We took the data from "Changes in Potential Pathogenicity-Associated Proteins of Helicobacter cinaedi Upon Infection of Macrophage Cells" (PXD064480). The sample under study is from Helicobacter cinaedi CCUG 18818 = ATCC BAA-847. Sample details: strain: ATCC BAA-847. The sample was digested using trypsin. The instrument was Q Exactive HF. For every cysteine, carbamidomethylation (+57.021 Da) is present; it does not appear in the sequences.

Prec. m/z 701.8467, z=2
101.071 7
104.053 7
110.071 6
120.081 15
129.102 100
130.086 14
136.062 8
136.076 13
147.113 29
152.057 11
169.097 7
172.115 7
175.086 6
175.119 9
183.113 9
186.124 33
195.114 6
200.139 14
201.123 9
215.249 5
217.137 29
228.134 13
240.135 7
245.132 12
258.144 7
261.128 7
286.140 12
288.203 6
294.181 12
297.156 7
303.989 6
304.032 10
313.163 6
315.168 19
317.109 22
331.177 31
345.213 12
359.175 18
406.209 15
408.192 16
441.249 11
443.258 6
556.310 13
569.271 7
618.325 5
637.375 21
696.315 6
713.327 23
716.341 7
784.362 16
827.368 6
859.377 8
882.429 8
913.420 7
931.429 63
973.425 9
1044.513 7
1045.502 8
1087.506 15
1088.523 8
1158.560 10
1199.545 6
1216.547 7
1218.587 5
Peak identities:
101.071 → imm. Q
104.053 → imm. M
129.102 → y1-18
130.086 → y1-17
147.113 → y1
217.137 → a2
245.132 → b2
297.156 → internal-NIS-18
315.168 → internal-NIS
331.177 → a3
345.213 → y3
359.175 → b3
441.249 → y4-18
556.310 → y5
716.341 → y6
827.368 → y7-17
913.420 → y8-18
931.429 → y8
1044.513 → y9
1158.560 → y10
Candidate sequences:
#1 MLNISQCPNPTK: almost certain, 99%
PTMs: only the fixed ones; Elemental formula: C58H99N17O19S2; Calculated monoisotopic mass: 1401.6745 Da; Matched intensity: 47%; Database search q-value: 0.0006; Measured neutral mass: 1401.679 Da; Order not fixed by the main ion series: M1-L2, S5-Q6, P8-N9, P10-T11